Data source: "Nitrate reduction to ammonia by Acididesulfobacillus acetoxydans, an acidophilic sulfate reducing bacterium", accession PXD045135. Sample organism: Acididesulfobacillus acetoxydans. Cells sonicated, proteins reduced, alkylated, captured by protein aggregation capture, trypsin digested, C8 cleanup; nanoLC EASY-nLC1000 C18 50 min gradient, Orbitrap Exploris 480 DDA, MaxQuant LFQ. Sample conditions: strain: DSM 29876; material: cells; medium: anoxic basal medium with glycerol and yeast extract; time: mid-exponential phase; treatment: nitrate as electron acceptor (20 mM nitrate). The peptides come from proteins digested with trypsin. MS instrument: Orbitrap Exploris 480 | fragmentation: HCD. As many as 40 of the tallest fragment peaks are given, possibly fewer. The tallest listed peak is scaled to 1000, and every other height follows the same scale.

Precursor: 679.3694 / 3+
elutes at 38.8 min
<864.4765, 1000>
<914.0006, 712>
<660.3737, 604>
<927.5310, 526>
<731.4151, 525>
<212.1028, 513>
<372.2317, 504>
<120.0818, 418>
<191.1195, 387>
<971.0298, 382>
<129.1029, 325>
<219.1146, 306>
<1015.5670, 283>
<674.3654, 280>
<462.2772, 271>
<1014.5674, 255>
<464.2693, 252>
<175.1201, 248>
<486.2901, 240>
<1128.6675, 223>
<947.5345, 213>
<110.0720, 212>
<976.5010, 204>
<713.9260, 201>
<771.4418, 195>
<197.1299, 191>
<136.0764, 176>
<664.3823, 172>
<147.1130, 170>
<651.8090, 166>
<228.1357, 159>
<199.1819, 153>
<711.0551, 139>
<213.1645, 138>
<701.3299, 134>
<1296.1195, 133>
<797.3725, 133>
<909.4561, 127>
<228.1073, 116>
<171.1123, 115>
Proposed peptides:
  AFAEYDVLLSPVAPTPAFK [0.90]
Theoretical neutral mass: 2035.0666 Da | Intensity explained: 39% | Taxon: Acididesulfobacillus acetoxydans | Precursor neutral mass: 2035.086 Da | Residues whose order the peaks leave open: A1-F2, A3-L9, P11-V12, P14-T15, P16-F18
Ions assigned: 120.0818 [imm(F)], 129.1029 [y1-H2O+], 136.0764 [imm(Y)], 147.1130 [y1+], 191.1195 [a2+], 219.1146 [b2+], 462.2772 [y4+], 464.2693 [y9++], 660.3737 [y6+], 731.4151 [y7+], 927.5310 [y9+], 1014.5674 [y10+], 1015.5670 [y10+ 13C]